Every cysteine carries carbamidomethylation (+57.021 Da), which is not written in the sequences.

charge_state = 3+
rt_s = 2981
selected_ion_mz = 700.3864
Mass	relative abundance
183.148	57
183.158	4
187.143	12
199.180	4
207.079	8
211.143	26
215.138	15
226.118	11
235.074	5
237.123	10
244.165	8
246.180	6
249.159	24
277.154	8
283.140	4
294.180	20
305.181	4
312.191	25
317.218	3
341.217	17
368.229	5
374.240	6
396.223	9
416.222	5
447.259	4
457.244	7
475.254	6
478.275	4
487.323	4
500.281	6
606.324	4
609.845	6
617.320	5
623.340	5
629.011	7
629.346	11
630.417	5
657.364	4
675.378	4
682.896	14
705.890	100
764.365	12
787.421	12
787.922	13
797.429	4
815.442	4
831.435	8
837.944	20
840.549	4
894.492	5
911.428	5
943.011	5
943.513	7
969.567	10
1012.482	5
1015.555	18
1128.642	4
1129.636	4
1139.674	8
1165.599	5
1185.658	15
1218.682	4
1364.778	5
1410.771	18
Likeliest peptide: LTPITYPQGLAM(+15.99)AKE(-18.01)IGAVK (0.85)
Modifications: oxidation on M12 and dehydration on E15
Formula: C96H159N23O27S
Theoretical neutral mass: 2098.1496 Da
Mass error: -5.8 ppm
Bond coverage: 13 of 19
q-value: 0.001
Source protein: Ras-related C3 botulinum toxin substrate 1 (Rac1, P63001)
Position in protein: 134-153
Organism: Mus musculus
Observed mass: 2098.137 Da
Residues the ladder does not order: L1-T2, A11-E15, V19-K20
Fragment ions:
y14^2 705.890
PI-CO internal 183.148
PI internal 211.143
b3 312.191
b3-H2O 294.180
y16^2 837.944
y10 1015.555
y14 1410.771
IGAV internal 341.217
b2 215.138
y12 1185.658
y15^2 iso1 787.922
a2 187.143
y15^2 787.421
PQ internal 226.118
y18^3 iso1 629.346
PQGL internal 396.223
y5^2 244.165
y18^2 iso1 943.513
y18^3 629.011
y2 246.180
PITY internal 475.254
y4 374.240
y17^2 894.492
y18^2 943.011
PQG internal 283.140
y5 487.323
y11 iso1 1129.636
y13^2 657.364
y11 1128.642
y3 317.218

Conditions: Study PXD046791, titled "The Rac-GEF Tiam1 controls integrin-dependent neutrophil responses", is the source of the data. The sample was sourced from Mus musculus. Protease: trypsin. Spectra from Orbitrap Fusion Lumos, fragmentation method HCD.